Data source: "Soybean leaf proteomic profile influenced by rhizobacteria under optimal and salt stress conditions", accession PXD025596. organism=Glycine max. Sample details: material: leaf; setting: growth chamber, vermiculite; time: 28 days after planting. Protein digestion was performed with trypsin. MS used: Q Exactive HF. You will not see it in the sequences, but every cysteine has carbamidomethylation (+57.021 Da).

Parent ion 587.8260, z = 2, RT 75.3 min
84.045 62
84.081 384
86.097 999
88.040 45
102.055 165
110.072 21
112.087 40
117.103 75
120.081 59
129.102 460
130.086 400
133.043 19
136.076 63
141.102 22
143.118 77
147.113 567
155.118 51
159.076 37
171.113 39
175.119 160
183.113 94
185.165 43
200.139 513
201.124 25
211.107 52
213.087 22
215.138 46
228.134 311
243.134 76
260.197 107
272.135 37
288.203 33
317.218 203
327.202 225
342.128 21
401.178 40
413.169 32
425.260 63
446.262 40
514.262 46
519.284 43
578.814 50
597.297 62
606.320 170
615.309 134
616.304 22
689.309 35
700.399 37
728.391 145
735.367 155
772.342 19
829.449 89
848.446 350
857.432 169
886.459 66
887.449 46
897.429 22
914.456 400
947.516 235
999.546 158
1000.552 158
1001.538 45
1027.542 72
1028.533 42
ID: NLVLESGSSLR
Confidence: 0.95
Elemental formula: C49H87N15O18 | Monoisotopic mass: 1173.6354 Da | Bond coverage: 7 of 10 | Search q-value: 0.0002 | Source protein: Peptidoglycan binding-like domain-containing protein (LOC100808436, K7N4K1) | Position in protein: 126-136 | Precursor neutral mass: 1173.637 Da
Ions assigned: imm E-H2O = 84.045, imm L/I = 86.097, imm E = 102.055, imm R-NH3 = 112.087, y1 = 175.119, a2 = 200.139, b2-NH3 = 211.107, b2 = 228.134, y2 = 288.203, b3 = 327.202, y5 = 519.284, prec-H2O^2 = 578.814, y6 = 606.320, y7 = 735.367, y8 = 848.446, b9 = 887.449, y9 = 947.516
Likely co-fragmented peptide: RDELTLEGIK (2+, m/z 587.33): y1 = 147.113, y2 = 260.197, b2 = 272.135, y3 = 317.218, b3 = 401.178, y4 = 446.262, b4 = 514.262, b5 = 615.309, b6 = 728.391, b7 = 857.432, b8 = 914.456, b9 = 1027.542